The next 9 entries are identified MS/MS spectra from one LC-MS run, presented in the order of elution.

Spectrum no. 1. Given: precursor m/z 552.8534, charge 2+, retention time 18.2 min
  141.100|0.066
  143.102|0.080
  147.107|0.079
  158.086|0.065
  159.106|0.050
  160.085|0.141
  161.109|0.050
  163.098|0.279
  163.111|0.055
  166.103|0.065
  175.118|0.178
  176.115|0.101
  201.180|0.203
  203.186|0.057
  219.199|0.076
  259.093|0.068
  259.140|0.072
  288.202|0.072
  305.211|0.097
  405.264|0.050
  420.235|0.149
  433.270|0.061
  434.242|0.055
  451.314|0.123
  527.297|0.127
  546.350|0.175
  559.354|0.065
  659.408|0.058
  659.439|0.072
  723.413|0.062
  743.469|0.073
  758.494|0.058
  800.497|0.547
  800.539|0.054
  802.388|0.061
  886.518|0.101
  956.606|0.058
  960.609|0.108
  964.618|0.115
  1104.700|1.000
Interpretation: [iTRAQ8plex]-GALIVATR, 85% / [iTRAQ8plex]-QILAVTR, 10%
Different peptides fit this precursor.
Modifications: an iTRAQ 8-plex tag on the N-terminus
Precursor error: -4.3 ppm
Share of listed intensity explained: 37%
Protein: nicotinamidase (TEU_04895, A0A097QTD3)
Precursor neutral mass: 1103.692 Da
Order not fixed by the main ion series: A6-T7
Ion assignments, taking the likeliest candidate: 175.12: y1 +R, 559.35: y5, 743.47: y7 +AL, 433.27: b2 +[iTRAQ8plex]-GA, 546.35: b3 +L, 659.44: b4 +I, 758.49: b5 +V, 259.14: y2-NH3, 1104.70: p, 305.21: whole tag

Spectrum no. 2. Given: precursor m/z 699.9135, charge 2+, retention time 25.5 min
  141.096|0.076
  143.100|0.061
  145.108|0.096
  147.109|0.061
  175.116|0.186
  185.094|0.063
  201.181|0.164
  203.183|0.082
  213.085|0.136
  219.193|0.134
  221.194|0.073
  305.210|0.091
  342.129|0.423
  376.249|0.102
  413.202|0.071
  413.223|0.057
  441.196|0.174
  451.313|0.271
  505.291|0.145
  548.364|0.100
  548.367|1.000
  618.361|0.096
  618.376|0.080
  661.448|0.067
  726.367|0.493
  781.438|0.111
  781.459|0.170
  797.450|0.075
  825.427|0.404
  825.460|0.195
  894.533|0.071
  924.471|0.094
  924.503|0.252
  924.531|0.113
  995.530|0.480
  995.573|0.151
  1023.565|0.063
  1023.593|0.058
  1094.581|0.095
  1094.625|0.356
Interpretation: [iTRAQ8plex]-AELPIAPIDR, 90%
Modifications: an iTRAQ 8-plex tag on the N-terminus
Precursor error: -4.3 ppm
Share of listed intensity explained: 13%
Protein: Histone (TEU_05780, A0A097QTQ8)
Precursor neutral mass: 1397.812 Da
Order not fixed by the main ion series: P4-D9
Ion assignments: 175.12: y1 +R, 781.46: y7, 894.53: y8 +L, 1023.59: y9 +E, 376.25: b1 +[iTRAQ8plex]-A, 505.29: b2 +E, 618.38: b3 +L, 305.21: whole tag

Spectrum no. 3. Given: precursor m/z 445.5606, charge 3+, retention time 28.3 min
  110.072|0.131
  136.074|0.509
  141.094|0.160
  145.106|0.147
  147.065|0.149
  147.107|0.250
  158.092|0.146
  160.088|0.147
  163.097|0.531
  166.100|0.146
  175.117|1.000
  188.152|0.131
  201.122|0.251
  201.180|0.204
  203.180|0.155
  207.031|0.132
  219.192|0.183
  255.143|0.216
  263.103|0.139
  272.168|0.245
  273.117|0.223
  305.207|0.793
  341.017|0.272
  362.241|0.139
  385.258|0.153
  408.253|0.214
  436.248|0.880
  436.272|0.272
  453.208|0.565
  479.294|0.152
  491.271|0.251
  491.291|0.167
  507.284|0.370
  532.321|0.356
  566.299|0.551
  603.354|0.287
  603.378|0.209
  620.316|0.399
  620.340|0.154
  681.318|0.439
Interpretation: [iTRAQ8plex]-MAFDIYDR, 99%
Modifications: an iTRAQ 8-plex tag on the N-terminus
Precursor error: -3.3 ppm
Share of listed intensity explained: 44%
Protein: Replication protein RepA (TEU_04255, A0A097QT13)
Precursor neutral mass: 1333.660 Da
Order not fixed by the main ion series: Y6-D7
Ion assignments: 175.12: y1 +R, 453.21: y3 +YD, 566.30: y4 +I, 681.32: y5 +D, 436.25: b1 +[iTRAQ8plex]-M, 507.28: b2 +A, 158.09: y1-NH3, 273.12: y2-NH3, 408.25: a1, 479.29: a2, 263.10: FD internal, 136.07: Imm-Y

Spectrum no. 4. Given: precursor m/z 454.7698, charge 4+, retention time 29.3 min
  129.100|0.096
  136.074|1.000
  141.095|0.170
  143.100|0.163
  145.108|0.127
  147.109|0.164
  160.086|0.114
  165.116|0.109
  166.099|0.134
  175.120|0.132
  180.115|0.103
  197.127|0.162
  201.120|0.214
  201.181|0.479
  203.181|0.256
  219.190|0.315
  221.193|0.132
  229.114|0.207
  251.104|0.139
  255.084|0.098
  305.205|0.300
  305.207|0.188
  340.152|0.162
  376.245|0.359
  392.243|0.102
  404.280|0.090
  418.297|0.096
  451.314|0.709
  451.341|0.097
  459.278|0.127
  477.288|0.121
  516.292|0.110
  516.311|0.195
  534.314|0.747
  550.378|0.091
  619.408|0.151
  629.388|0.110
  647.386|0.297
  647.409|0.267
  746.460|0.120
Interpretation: [iTRAQ8plex]-ATGIVELDYVK[iTRAQ8plex], 99%
Modifications: an iTRAQ 8-plex tag on the N-terminus and an iTRAQ 8-plex tag on K11
Precursor error: -5.6 ppm
Share of listed intensity explained: 51%
Protein: Pyruvate/ketoisovalerate oxidoreductases common subunit gamma (TEU_01685, A0A097QRP2)
Precursor neutral mass: 1815.050 Da
Order not fixed by the main ion series: E6-Y9
Ion assignments: 451.31: y1 +K[iTRAQ8plex], 550.38: y2 +V, 376.25: b1 +[iTRAQ8plex]-A, 477.29: b2 +T, 534.31: b3 +G, 647.41: b4 +I, 746.46: b5 +V, 459.28: b2-H2O, 516.31: b3-H2O, 629.39: b4-H2O, 201.12: VE-CO internal, 229.11: VE internal, 136.07: Imm-Y, 305.21: whole tag

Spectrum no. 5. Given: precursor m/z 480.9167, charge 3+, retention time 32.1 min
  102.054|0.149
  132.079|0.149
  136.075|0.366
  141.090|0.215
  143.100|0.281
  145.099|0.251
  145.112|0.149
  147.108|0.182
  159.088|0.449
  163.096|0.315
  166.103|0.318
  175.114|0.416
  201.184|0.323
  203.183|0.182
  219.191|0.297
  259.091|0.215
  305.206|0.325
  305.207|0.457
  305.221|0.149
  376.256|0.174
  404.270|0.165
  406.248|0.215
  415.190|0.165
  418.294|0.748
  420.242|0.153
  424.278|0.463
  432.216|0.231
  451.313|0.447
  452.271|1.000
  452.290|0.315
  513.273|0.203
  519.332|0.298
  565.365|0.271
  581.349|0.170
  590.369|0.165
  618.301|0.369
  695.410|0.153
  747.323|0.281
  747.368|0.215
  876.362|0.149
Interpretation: [iTRAQ8plex]-FIEEWQER, 90%
Modifications: an iTRAQ 8-plex tag on the N-terminus
Precursor error: -4.8 ppm
Share of listed intensity explained: 14%
Protein: Transcriptional regulator (TEU_06755, A0A097QU83)
Precursor neutral mass: 1439.728 Da
Order not fixed by the main ion series: F1-I2, Q6-R8
Ion assignments: 432.22: y3 +QER, 618.30: y4 +W, 565.37: b2 +[iTRAQ8plex]-FI, 415.19: y3-NH3, 424.28: a1, 102.05: Imm-E

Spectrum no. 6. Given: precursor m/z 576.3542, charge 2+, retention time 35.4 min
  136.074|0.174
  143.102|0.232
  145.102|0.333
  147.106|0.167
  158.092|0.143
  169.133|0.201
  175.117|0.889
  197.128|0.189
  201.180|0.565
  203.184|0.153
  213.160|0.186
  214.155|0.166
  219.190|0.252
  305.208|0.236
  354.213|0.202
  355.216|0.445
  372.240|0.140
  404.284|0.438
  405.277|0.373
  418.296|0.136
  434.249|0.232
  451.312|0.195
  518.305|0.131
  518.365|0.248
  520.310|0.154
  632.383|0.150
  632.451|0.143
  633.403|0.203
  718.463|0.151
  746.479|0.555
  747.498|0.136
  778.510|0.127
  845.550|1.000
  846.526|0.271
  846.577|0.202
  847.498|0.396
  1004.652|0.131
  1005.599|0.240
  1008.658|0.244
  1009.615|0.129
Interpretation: [iTRAQ8plex]-ELFAVLR, 90%
Modifications: an iTRAQ 8-plex tag on the N-terminus
Precursor error: -6.8 ppm
Share of listed intensity explained: 13%
Protein: ABC transporter ATP-binding protein (TEU_08835, A0A097QVC3)
Precursor neutral mass: 1150.694 Da
Order not fixed by the main ion series: L2-L6
Ion assignments: 175.12: y1 +R, 718.46: y6, 434.25: b1 +[iTRAQ8plex]-E, 158.09: y1-NH3

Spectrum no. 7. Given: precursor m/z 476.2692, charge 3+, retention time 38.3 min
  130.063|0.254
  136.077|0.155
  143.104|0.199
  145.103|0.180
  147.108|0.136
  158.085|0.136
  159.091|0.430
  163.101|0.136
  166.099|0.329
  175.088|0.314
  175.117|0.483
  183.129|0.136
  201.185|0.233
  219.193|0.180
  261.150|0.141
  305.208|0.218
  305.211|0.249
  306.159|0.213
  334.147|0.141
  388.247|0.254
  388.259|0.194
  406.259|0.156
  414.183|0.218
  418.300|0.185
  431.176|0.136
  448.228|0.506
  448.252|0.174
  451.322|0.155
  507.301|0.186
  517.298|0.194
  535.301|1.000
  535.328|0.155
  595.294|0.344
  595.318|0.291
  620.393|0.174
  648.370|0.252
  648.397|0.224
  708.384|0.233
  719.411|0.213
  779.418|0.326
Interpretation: [iTRAQ8plex]-TELAIFWSR, 99%
Modifications: an iTRAQ 8-plex tag on the N-terminus
Precursor error: -4.6 ppm
Share of listed intensity explained: 48%
Protein: CRISPR-associated protein Cas3 (TEU_06670, A0A097QU84)
Precursor neutral mass: 1425.786 Da
Order not fixed by the main ion series: W7-S8
Ion assignments: 175.12: y1 +R, 448.23: y3 +WS, 595.29: y4 +F, 708.38: y5 +I, 779.42: y6 +A, 406.26: b1 +[iTRAQ8plex]-T, 535.30: b2 +E, 648.40: b3 +L, 719.41: b4 +A, 517.30: b2-H2O, 507.30: a2, 620.39: a3, 159.09: Imm-W, 305.21: whole tag

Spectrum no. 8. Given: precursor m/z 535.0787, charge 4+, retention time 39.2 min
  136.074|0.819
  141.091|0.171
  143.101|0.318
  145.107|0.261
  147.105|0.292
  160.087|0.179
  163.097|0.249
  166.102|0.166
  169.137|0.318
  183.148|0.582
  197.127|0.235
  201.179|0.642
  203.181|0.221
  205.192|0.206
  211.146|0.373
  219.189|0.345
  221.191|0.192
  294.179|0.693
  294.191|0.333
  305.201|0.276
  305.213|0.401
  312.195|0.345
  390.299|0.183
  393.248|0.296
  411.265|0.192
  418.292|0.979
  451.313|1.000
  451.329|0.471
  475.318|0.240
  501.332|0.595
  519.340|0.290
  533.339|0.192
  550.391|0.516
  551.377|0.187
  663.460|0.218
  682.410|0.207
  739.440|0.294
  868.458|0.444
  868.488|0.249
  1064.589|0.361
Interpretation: [iTRAQ8plex]-LTYGEPVPLTVLVK[iTRAQ8plex], 99%
Modifications: an iTRAQ 8-plex tag on the N-terminus and an iTRAQ 8-plex tag on K14
Precursor error: -7.6 ppm
Share of listed intensity explained: 47%
Protein: Proteasome subunit alpha (psmA, A0A097QTA1)
Precursor neutral mass: 2136.286 Da
Order not fixed by the main ion series: P6-V7, P8-V11
Ion assignments: 451.31: y1 +K[iTRAQ8plex], 550.39: y2 +V, 663.46: y3 +L, 418.29: b1 +[iTRAQ8plex]-L, 519.34: b2 +T, 682.41: b3 +Y, 739.44: b4 +G, 868.46: b5 +E, 1064.59: b7 +PV, 501.33: b2-H2O, 390.30: a1, 197.13: PV internal, 294.18: PVP internal, 136.07: Imm-Y

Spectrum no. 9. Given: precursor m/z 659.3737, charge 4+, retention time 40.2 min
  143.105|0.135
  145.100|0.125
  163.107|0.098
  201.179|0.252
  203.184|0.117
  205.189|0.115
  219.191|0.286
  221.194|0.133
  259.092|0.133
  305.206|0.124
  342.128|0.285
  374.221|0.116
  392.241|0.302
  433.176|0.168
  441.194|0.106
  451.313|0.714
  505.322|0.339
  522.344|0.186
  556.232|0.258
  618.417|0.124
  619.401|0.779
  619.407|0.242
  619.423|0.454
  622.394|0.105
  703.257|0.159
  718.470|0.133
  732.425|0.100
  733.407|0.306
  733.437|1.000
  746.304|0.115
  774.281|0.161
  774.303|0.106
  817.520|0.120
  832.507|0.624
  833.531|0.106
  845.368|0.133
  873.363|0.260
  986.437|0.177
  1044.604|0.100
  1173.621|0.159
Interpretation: [iTRAQ8plex]-SILDVPDEVDM[Oxidation]AVIVVPAK[iTRAQ8plex], 99%
Modifications: an iTRAQ 8-plex tag on the N-terminus, oxidation on M11 and an iTRAQ 8-plex tag on K19
Precursor error: -5.8 ppm
Share of listed intensity explained: 49%
Protein: acetate--CoA ligase (ADP-forming) (TEU_10115, A0A097QW02)
Precursor neutral mass: 2633.466 Da
Order not fixed by the main ion series: P6-D7, V9-V15
Ion assignments: 451.31: y1 +K[iTRAQ8plex], 522.34: y2 +A, 619.41: y3 +P, 718.47: y4 +V, 392.24: b1 +[iTRAQ8plex]-S, 505.32: b2 +I, 618.42: b3 +L, 733.44: b4 +D, 832.51: b5 +V, 1044.60: b7 +PD, 1173.62: b8 +E, 342.13: PDE internal, 433.18: VDM[Oxidation]A internal, 441.19: VPDE internal, 703.26: PDEVDM[Oxidation] internal

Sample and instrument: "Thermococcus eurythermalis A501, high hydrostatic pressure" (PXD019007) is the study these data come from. The sample was obtained from Thermococcus eurythermalis. Conditions of this sample: strain: A501; material: cells; medium: Thermococcales rich medium; genome: CP008887-CP008888. Digestion of the proteins employed trypsin. The mass spectrometer was TripleTOF 5600.